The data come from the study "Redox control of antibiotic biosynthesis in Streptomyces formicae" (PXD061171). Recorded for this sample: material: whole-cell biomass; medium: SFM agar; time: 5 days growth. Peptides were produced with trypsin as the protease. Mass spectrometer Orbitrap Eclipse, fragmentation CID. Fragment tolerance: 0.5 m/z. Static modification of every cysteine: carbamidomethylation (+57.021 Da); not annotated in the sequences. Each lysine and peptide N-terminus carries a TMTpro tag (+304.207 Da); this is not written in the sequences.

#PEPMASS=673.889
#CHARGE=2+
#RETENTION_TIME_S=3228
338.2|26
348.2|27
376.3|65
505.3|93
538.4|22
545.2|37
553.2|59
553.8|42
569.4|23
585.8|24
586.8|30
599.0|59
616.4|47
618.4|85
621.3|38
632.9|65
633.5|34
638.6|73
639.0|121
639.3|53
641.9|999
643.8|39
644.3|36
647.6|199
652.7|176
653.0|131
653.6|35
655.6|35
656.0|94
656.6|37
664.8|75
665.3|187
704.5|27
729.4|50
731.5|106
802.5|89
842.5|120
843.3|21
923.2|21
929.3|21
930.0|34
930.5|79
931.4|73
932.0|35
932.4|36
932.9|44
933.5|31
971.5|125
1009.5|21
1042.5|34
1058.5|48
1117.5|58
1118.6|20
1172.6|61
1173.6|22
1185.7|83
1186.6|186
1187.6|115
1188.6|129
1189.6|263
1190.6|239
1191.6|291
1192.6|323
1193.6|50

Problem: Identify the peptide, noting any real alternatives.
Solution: AELLAQQNR - 99%

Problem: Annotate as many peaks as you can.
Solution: 971.5: y8, 842.5: y7, 731.5: b4, 505.3: b2, 802.5: b5, 618.4: b3, 930.5: b6, 376.3: b1, 1172.6: b8, 729.4: y6, 616.4: y5, 545.2: y4, 348.2: a1, 1173.6: b8+i, 843.3: y7+i

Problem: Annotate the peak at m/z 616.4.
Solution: The identity of the m/z 616.4 peak is y5: the last 5 residues (AQQNR), charge 1+.